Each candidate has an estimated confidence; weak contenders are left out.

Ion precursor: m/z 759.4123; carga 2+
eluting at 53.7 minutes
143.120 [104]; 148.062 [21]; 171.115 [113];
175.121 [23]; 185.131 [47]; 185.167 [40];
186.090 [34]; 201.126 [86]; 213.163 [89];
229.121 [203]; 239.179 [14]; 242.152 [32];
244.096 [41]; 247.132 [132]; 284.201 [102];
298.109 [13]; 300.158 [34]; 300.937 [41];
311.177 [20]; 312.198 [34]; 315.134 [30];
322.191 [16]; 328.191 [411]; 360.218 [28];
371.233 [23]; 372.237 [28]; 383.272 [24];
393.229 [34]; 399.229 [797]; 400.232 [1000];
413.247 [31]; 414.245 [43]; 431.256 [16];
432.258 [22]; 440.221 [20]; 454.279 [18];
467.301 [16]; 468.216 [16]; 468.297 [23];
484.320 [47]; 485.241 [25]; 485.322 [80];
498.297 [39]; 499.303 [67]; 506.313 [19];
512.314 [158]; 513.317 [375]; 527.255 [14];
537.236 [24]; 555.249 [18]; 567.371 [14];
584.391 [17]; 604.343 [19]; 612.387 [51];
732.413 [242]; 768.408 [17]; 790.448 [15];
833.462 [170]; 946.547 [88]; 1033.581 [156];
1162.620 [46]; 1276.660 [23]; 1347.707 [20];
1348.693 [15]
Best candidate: GIANESLTPELAFR
Confidence: very high, 99%
Chemical formula: C67H108N18O22
Calculated monoisotopic mass: 1516.7886 Da
Precursor error: +14.1 ppm
Matched intensity: 36%
Cleavages seen: 11 of 13
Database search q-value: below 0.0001
Observed mass: 1516.810 Da
Order not shown by the fragments: G1-I2, P9-E10
Identified fragments:
* 399.229 = int SLTP
* 732.413 = y6
* 833.462 = y7
* 1033.581 = y9
* 171.115 = b2
* 143.120 = a2
* 946.547 = y8
* 1162.620 = y10
* 393.229 = y3
* 312.198 = int LTP
* 242.152 = b3
* 315.134 = int ANE
* 485.241 = b5
* 175.121 = y1
* 1276.660 = y11
* 1347.707 = y12
* 506.313 = y4
* 555.249 = b6-17
* 468.216 = b5-17
* 322.191 = y2

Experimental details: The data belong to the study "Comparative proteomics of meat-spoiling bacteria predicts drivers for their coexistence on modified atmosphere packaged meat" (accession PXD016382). Proteolysis: trypsin. Note that the data were acquired on Q Exactive HF-X with HCD fragmentation.